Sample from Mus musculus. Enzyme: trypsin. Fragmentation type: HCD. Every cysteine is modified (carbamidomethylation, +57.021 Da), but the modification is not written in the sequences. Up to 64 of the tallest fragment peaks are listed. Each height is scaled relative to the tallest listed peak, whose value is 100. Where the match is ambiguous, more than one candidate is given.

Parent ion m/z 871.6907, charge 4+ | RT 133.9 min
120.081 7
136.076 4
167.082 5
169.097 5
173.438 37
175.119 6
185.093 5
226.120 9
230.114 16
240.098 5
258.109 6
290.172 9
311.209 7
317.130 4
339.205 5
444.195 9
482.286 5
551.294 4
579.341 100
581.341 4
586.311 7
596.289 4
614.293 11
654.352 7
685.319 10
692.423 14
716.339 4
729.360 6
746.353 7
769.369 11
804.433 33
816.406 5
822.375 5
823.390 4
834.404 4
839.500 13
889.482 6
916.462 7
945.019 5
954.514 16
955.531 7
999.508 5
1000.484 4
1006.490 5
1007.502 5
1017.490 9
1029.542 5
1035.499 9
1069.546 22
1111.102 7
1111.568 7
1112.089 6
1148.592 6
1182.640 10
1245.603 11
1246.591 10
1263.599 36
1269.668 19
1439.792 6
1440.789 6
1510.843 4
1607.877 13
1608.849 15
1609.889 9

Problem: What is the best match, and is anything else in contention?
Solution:
- EQLAHPASSNLDPSMQGLPAGLSLDDFIPGHLR: 0.99

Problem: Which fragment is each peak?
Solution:
120.081  imm F
167.082  internal-PS-18
169.097  internal-PA
175.119  y1
185.093  internal-PS
226.120  internal-PAG
230.114  a2
240.098  b2-18
258.109  b2
290.172  y5^2
317.130  internal-MQG
339.205  internal-GLPA
444.195  internal-PSMQ
482.286  y4
579.341  y5
692.423  y6
729.360  b7-18
804.433  y15^2
816.406  b8-18
834.404  b8
839.500  y7
889.482  y17^2
954.514  y8
1017.490  b10-18
1035.499  b10
1069.546  y9
1148.592  b11
1182.640  y10
1245.603  b12-18
1246.591  b12-17
1263.599  b12
1269.668  y11
1439.792  y13
1440.789  y13+i
1607.877  y15

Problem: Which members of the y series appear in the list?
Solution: y1, y4, y5, y6, y7, y8, y9, y10, y11, y13, y15 and y17.

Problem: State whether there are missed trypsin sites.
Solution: Zero.